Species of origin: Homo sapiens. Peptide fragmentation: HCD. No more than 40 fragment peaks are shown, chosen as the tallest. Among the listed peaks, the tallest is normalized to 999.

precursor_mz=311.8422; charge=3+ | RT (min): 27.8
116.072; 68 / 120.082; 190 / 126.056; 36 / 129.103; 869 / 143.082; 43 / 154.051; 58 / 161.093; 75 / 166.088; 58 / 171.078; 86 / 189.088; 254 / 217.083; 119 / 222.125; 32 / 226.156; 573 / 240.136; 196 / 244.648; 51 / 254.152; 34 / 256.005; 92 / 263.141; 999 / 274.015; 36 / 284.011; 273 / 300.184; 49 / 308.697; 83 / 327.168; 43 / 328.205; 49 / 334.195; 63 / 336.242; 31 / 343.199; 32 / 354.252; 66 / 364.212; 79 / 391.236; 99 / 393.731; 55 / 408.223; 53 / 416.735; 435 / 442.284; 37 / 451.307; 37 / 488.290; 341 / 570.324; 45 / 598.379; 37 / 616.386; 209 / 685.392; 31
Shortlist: {"TSEKPKPF": 0.99}
Calculated mass: 932.4967 Da | Explained intensity: 64% | Protein match: Mitochondrial genome maintenance exonuclease 1 (MGME1, Q9BQP7) | Organism: Homo sapiens | Order not fixed by the main ion series: none
Identified fragments:
116.072; 68 = ? / 120.082; 190 = immonium F / 126.056; 36 = ? / 129.103; 869 = ? / 143.082; 43 = ? / 154.051; 58 = ? / 161.093; 75 = a2 / 166.088; 58 = y1 / 171.078; 86 = b2-H2O / 189.088; 254 = b2 / 217.083; 119 = int SE / 222.125; 32 = ? / 226.156; 573 = int KP / 240.136; 196 = ? / 244.648; 51 = y4++ / 254.152; 34 = ? / 256.005; 92 = ? / 263.141; 999 = y2 / 274.015; 36 = ? / 284.011; 273 = ? / 300.184; 49 = y5-NH3++ / 308.697; 83 = y5++ / 327.168; 43 = ? / 328.205; 49 = ? / 334.195; 63 = ? / 336.242; 31 = ? / 343.199; 32 = ? / 354.252; 66 = int KPK / 364.212; 79 = y6-H2O++ / 391.236; 99 = y3 / 393.731; 55 = ? / 408.223; 53 = y7-NH3++ / 416.735; 435 = y7++ / 442.284; 37 = ? / 451.307; 37 = int KPKP / 488.290; 341 = y4 / 570.324; 45 = ? / 598.379; 37 = ? / 616.386; 209 = y5 / 685.392; 31 = ?